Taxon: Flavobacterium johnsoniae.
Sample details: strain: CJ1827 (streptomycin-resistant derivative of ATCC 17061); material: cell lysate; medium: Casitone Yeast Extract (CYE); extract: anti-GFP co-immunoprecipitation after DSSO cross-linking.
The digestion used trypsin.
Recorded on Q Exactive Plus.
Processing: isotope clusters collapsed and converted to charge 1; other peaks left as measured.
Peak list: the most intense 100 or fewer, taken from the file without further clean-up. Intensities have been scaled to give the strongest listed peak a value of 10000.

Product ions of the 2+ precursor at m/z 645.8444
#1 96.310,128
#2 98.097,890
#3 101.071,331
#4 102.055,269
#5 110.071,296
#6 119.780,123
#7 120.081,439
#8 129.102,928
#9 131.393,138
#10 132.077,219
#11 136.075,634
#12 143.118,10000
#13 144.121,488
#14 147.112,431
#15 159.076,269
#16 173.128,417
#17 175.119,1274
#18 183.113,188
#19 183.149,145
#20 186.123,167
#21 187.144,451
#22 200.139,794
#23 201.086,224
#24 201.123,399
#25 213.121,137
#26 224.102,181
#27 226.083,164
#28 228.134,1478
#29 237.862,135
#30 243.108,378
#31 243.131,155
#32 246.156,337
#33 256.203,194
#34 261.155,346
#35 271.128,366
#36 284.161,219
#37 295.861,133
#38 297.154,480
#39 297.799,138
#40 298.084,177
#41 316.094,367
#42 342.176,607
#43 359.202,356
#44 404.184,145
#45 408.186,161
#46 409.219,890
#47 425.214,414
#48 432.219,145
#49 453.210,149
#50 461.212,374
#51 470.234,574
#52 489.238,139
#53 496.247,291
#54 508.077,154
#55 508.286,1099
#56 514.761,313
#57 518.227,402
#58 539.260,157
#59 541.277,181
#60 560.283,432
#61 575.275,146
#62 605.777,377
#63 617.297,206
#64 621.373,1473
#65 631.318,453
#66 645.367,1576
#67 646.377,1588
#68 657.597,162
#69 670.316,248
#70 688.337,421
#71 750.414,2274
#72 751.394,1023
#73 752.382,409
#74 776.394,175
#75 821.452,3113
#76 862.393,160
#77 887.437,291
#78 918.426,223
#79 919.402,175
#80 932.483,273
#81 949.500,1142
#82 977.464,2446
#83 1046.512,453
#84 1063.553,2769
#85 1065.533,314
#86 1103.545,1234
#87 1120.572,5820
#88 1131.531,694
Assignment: [Carbamidomethyl]-IGNQAEIVYAR, probability 80%
Measured neutral mass: 1289.674 Da
Interpreted peaks: 143.118 -> a1 | 1120.572 -> y10 | 821.452 -> y7 | 1063.553 -> y9 | 750.414 -> y6 | 228.134 -> b2 | 621.373 -> y5 | 175.119 -> y1 | 1103.545 -> y10-NH3 | 949.500 -> y8 | 508.286 -> y4 | 409.219 -> y3 | 200.139 -> a2 | 136.075 -> immonium Y | 342.176 -> b3 | 470.234 -> b4 | 144.121 -> a1 isotope | 243.108 -> int NQ | 246.156 -> y2 | 101.071 -> immonium Q | 932.483 -> y8-NH3 | 102.055 -> immonium E | 670.316 -> b6 | 201.086 -> int AE | 541.277 -> b5 | 453.210 -> b4-NH3